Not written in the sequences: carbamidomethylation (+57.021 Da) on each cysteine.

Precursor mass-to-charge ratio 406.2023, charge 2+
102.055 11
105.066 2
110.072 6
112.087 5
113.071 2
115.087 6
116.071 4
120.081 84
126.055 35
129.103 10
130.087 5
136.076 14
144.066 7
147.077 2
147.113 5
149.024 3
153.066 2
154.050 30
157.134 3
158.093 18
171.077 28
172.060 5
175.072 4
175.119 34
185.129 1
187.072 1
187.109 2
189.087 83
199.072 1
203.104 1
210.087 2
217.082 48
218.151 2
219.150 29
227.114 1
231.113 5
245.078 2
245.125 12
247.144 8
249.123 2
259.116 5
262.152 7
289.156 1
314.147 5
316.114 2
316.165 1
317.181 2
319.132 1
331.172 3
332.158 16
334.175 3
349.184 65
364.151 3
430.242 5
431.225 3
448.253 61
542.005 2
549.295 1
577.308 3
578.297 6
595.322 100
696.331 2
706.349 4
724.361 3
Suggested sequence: SEFVSSR
Probability: 99%
PTMs: none; Calculated monoisotopic mass: 810.3872 Da; Bond coverage: 6 of 6
Fragment ions: 595.322 = y5, 120.081 = imm. F, 189.087 = a2, 349.184 = y3, 448.253 = y4, 217.082 = b2, 175.119 = y1, 219.150 = internal-FV-CO, 158.093 = y1-NH3, 332.158 = y3-NH3, 245.125 = y2-NH3, 102.055 = imm. E, 247.144 = internal-FV, 262.152 = y2, 578.297 = y5-NH3, 430.242 = y4-H2O, 112.087 = imm. R-NH3, 706.349 = y6-H2O, 175.072 = internal-SS, 724.361 = y6, 577.308 = y5-H2O, 364.151 = b3, 431.225 = y4-NH3, 331.172 = y3-H2O, 334.175 = internal-FVS, 147.077 = internal-SS-CO, 187.109 = internal-VS, 289.156 = y5-H2O²⁺, 316.165 = internal-FVS-H2O, 199.072 = b2-H2O

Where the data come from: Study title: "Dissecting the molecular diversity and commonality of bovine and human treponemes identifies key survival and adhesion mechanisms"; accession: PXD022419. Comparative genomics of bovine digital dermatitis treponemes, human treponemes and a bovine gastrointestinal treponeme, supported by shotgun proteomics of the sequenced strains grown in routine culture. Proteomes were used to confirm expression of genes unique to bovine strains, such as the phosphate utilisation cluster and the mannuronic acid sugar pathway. The sample: material: cell pellet. The protease here was trypsin. Acquired on Q Exactive.